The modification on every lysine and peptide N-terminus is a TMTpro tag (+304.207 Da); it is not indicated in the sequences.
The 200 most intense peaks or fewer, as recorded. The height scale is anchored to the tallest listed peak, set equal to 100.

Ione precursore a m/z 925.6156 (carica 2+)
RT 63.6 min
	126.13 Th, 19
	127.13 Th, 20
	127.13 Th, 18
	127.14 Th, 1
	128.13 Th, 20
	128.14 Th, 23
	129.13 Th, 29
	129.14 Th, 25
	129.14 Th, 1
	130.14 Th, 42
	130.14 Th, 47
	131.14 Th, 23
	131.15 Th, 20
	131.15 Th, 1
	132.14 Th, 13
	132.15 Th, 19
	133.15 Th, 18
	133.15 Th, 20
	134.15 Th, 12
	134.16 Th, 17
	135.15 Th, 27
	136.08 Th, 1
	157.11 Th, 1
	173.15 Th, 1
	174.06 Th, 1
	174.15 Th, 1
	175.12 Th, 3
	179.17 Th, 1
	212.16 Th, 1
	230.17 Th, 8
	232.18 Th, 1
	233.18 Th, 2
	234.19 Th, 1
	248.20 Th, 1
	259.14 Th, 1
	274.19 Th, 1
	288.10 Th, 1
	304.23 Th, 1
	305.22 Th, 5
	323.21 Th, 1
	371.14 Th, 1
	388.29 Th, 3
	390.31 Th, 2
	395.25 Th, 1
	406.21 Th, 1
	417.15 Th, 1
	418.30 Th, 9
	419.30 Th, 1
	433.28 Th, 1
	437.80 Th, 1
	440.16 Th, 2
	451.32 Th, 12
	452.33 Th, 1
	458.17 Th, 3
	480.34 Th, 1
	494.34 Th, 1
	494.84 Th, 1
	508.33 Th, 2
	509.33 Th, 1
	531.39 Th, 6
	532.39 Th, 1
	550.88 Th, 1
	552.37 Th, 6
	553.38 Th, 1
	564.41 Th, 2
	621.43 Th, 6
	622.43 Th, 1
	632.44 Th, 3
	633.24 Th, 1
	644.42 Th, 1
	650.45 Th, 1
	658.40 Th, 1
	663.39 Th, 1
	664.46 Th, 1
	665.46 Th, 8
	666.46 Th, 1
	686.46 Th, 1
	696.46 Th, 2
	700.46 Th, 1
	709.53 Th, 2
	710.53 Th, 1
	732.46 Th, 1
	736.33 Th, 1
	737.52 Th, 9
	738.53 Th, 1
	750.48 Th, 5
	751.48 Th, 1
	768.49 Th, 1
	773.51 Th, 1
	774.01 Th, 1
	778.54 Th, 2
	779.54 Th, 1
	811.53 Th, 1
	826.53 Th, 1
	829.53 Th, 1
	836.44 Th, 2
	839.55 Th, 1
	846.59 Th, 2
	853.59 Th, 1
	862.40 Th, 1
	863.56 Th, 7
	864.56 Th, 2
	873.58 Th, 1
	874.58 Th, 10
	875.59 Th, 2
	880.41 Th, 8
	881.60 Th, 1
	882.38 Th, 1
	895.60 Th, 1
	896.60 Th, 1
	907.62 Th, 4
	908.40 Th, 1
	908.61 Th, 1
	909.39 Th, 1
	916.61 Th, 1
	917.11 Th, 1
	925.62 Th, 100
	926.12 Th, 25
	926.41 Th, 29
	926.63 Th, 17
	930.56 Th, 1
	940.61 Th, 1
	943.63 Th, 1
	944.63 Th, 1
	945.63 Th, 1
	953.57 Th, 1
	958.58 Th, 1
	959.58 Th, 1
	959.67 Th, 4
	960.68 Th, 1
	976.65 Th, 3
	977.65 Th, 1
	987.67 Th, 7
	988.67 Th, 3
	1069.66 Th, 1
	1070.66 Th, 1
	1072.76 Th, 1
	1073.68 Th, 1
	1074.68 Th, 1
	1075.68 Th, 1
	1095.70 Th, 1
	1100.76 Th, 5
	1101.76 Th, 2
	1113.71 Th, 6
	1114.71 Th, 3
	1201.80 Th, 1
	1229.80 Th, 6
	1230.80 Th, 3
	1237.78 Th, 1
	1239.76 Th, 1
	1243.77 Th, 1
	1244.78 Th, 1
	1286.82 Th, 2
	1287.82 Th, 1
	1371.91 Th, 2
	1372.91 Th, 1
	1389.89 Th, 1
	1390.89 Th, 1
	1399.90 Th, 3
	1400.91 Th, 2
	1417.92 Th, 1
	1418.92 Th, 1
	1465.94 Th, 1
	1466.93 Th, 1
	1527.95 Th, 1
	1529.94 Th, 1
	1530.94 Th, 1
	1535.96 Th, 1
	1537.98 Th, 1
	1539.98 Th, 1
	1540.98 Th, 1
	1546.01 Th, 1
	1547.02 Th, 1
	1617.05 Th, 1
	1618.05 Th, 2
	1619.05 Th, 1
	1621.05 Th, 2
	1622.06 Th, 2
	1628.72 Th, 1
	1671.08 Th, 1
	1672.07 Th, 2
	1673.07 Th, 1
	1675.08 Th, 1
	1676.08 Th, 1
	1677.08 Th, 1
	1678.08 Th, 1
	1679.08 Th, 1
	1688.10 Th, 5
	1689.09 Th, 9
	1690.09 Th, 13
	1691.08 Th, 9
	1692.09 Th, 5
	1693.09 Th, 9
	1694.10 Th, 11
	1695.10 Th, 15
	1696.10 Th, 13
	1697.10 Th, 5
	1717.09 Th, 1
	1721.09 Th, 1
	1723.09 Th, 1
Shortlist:
#1 KHIIEGLK: very high
Mods: only the fixed ones
Chemical formula: C67[13C]21H151N15[15N]6O20
Precursor error: +10.6 ppm
Cleavages seen: 7 of 7
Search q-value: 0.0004
Order not fixed by the main ion series: none
Marked peaks: reporter ion (126.13) | reporter ion (127.13) | reporter ion (127.13) | reporter ion (127.14) | reporter ion (128.13) | reporter ion (128.14) | reporter ion (129.13) | reporter ion (129.14) | reporter ion (129.14) | reporter ion (130.14) | reporter ion (130.14) | reporter ion (131.14) | reporter ion (131.15) | reporter ion (131.15) | reporter ion (132.14) | reporter ion (132.15) | reporter ion (133.15) | reporter ion (133.15) | reporter ion (134.15) | reporter ion (134.16) | reporter ion (135.15) | tag ion (305.22) | y1 (451.32) | y1 13C (452.33) | b4++ (550.88) | y2 (564.41) | y3 (621.43) | y3 13C (622.43) | b7++ (700.46) | a1 (709.53) | a1 13C (710.53) | y4-H2O (732.46) | b1 (737.52) | b1 13C (738.53) | y4 (750.48) | y4 13C (751.48) | a2 (846.59) | y5 (863.56) | y5 13C (864.56) | b2 (874.58) | b2 13C (875.59) | parent-H2O++ (916.61) | parent-H2O++ 13C (917.11) | a3 (959.67) | a3 13C (960.68) | y6 (976.65) | y6 13C (977.65) | b3 (987.67) | b3 13C (988.67) | a4 (1072.76) | y7-H2O (1095.70) | b4 (1100.76) | b4 13C (1101.76) | y7 (1113.71) | y7 13C (1114.71) | a5 (1201.80) | b5 (1229.80) | b5 13C (1230.80) | b6 (1286.82) | b6 13C (1287.82) | a7 (1371.91) | a7 13C (1372.91) | b7 (1399.90) | b7 13C (1400.91)

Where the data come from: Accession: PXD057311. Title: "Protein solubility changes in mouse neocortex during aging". Sample organism: Mus musculus. Sample conditions: run type: fraction series; material: neocortex; fraction: basic pH fraction 30. Digestion: trypsin. Spectra were recorded on Orbitrap Exploris 480 using HCD fragmentation.